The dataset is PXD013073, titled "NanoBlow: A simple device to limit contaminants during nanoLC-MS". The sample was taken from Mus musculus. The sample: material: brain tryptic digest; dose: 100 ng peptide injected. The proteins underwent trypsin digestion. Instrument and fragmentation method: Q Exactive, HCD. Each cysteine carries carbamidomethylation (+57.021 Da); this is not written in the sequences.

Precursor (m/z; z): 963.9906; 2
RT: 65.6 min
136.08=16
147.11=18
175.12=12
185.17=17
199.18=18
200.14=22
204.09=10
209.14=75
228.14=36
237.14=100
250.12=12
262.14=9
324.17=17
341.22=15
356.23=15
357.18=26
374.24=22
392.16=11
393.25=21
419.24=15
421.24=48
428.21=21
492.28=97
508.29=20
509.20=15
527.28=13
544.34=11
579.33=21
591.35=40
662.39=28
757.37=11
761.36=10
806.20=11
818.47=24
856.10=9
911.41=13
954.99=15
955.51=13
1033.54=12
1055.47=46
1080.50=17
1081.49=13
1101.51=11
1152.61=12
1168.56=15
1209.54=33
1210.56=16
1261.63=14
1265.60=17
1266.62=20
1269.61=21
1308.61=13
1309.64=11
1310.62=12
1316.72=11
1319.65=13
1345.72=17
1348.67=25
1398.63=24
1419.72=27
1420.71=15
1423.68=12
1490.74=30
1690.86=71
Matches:
1. HVSIAASEVEQNPASFLK	90%
Chemical formula: C85H135N23O28 | Theoretical neutral mass: 1925.9847 Da | Precursor mass error: -9.4 ppm | Bonds covered: 9 of 17 | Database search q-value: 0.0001
Peak assignments: y1 147.11; a2 209.14; b2 237.14; b3 324.17; b4-H2O 419.24; b5 508.29; b6 579.33; y6 662.39; precursor-H2O++ 954.99; y9 1033.54; y11 1261.63; b12 1265.60; y12 1348.67; y13 1419.72; y14 1490.74; y16 1690.86
Apparently also in the isolation window: NLEAVETLGSTSTICSDK [z=2] - b2 228.14; y2 262.14; b3 357.18; b4 428.21; y4 509.20; b5 527.28; b7 757.37; y8 911.41; y10 1055.47; y11 1168.56